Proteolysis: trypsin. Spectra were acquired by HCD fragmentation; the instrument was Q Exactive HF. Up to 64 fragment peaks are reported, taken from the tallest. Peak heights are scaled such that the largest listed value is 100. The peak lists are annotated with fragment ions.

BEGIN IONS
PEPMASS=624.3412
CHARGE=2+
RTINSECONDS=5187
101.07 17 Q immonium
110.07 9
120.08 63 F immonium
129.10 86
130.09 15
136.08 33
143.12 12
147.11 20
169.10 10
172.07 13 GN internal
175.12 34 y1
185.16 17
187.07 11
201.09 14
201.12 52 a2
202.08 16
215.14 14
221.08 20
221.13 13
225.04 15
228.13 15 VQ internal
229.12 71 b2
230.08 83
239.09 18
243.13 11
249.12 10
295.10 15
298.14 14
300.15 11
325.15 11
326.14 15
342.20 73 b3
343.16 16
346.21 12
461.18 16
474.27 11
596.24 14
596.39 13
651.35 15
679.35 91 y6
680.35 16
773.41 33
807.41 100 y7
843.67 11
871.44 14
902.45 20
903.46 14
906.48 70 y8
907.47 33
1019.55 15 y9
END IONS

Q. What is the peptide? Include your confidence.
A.
  IDIVQGNFVSR | 99%

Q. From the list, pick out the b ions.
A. b2 and b3.

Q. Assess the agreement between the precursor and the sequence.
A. By calculation the m/z is 624.3408, which means an error of +0.7 ppm.

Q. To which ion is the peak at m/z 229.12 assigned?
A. Peak at m/z 229.12, assigned b2: the first 2 residues (ID), charge 1+.

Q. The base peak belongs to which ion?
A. That's y7 at m/z 807.41, in other words the last 7 residues (QGNFVSR), charge 1+.